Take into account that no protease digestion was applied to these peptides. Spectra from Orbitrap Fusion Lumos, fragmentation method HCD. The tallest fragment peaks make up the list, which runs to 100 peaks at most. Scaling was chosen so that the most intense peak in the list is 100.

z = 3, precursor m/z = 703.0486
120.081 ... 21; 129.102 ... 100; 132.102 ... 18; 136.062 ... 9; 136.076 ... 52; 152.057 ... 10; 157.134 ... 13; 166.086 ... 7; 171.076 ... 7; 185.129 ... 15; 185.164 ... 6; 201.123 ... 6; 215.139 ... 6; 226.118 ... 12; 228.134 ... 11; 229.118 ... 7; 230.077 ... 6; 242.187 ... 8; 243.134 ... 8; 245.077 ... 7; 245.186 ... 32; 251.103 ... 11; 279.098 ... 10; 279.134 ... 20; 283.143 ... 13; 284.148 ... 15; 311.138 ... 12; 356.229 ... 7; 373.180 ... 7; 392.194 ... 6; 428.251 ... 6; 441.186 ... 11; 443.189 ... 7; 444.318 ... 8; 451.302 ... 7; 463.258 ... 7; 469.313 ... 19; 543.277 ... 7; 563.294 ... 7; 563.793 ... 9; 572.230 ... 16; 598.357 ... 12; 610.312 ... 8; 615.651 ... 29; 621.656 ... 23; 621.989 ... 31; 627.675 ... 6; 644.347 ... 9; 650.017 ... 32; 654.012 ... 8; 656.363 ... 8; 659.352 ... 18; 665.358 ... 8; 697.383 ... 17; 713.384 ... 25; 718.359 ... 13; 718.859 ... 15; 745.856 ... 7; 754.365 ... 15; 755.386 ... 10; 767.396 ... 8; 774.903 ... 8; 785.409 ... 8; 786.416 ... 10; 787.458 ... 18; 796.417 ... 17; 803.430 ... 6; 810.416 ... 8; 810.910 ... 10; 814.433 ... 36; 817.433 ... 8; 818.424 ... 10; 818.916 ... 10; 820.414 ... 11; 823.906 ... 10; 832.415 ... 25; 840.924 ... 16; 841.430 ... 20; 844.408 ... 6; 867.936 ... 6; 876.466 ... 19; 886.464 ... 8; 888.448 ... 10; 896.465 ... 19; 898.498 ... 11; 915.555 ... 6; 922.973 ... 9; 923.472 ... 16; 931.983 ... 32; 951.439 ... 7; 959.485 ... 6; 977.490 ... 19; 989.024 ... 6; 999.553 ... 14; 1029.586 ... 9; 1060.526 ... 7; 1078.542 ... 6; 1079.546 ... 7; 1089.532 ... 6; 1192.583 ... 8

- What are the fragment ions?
  132.102 y1, 136.076 immonium Y, 228.134 b3, 245.186 y2, 356.229 b4, 428.251 internal LDKA, 444.318 y4, 451.302 b5-18, 469.313 b5, 598.357 b6, 713.384 b7, 718.359 b13^2+, 718.859 b13^2+ M+1, 755.386 y13^2+, 774.903 b14^2+, 787.458 y7, 796.417 b8-18, 810.910 y14-18^2+, 814.433 b8, 823.906 b15-17^2+, 832.415 b15^2+, 867.936 y15-17^2+, 876.466 y15^2+, 896.465 b16^2+, 915.555 y8, 922.973 b17-18^2+, 923.472 b17-17^2+, 931.983 b17^2+, 959.485 b9-18, 977.490 b9, 1029.586 y9, 1060.526 b10-18, 1078.542 b10, 1079.546 b10 M+1, 1192.583 b11

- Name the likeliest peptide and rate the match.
    GGLKLEDTYTNKDLDKALL [0.99]

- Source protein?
  Hydroxymethylglutaryl-CoA synthase, mitochondrial (HMGCS2, P54868), residues 339 to 357.

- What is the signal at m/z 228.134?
  Assignment for m/z 228.134: b3, i.e. the first 3 residues (GGL), charge 1+.

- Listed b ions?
  b3, b4, b5, b6, b7, b8, b9, b10, b11, b13, b14, b15, b16 and b17.

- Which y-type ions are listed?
  y1, y2, y4, y7, y8, y9, y13 and y15.